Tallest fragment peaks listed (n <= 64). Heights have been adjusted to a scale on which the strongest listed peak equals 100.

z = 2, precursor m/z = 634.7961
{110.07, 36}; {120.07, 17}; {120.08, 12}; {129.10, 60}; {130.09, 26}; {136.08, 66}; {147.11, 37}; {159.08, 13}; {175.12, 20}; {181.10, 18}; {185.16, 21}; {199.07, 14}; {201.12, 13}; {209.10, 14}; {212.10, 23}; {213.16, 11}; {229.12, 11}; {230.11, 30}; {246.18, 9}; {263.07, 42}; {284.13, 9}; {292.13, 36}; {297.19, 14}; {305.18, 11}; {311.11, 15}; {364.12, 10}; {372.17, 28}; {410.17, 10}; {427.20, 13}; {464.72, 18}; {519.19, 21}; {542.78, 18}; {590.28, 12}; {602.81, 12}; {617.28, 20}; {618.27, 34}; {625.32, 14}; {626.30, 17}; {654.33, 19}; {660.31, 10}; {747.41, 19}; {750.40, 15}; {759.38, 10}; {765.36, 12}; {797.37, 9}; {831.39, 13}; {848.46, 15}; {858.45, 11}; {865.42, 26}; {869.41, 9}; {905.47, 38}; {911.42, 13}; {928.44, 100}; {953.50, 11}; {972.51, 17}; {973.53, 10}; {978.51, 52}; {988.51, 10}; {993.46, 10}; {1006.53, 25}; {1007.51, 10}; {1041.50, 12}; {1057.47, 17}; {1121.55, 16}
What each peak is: {"y1 +K": 147.11, "y2 +V": 246.18, "y6": 747.41, "y7 +T": 848.46, "y8 +G": 905.47, "y9 +T": 1006.53, "y10 +D": 1121.55, "b2 +M(+15.99)D": 263.07, "b3 +T": 364.12, "y1-H2O": 129.10, "y1-NH3": 130.09, "y9-H2O": 988.51, "b2-CH4SO": 199.07}
Putative peptide: M(+15.99)DTGTIMEQVK
Confidence: very strong
Molecular formula: C51H89N13O20S2 | Calculated mass: 1267.5788 Da | Share of listed intensity explained: 24% | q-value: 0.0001 | Observed mass: 1267.578 Da

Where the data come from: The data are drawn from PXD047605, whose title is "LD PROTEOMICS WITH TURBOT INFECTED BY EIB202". The sample was taken from Scophthalmus maximus. Conditions of this sample: material: liver lipid droplets; time: 48 hours post-injection; treatment: PBS injection (control). Digest: trypsin. The mass spectrometer used was Q Exactive HF, with HCD as the fragmentation method.